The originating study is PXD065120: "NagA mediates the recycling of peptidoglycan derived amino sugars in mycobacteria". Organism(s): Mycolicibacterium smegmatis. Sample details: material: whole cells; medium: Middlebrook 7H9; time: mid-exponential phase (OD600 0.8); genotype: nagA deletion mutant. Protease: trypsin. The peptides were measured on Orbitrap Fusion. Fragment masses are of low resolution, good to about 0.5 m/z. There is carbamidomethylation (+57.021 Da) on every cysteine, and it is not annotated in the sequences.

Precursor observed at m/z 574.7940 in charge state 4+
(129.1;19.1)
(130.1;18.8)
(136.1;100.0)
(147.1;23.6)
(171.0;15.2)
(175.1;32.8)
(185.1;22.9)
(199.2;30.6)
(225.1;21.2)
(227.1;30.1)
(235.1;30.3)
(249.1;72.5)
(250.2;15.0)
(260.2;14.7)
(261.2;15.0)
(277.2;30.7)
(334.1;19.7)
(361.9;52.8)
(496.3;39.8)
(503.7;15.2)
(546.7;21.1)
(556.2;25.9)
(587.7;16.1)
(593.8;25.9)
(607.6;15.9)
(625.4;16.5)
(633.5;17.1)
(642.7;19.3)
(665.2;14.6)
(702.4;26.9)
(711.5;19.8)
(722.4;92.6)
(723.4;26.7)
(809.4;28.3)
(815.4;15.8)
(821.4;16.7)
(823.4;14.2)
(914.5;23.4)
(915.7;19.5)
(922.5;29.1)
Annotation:
mz,ion
136.1,immonium Y
175.1,y1
249.1,a2
277.2,b2
361.9,y6^2
496.3,y4
625.4,y5
722.4,y6
723.4,y6+i
823.4,y7
Possible identities: {"YLEPFAHTVGVMQTPEALHR": "highly likely"}
PTMs: none
Molecular formula: C104H158N28O29S
Theoretical neutral mass: 2295.1470 Da
Error: -0.1 ppm
Matched intensity: 43%
Bond coverage: 6 of 19
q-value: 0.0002
Species: Mycolicibacterium smegmatis
Observed mass: 2295.147 Da
Order taken from the database: Y1-L2, E3-Q13, A17-H19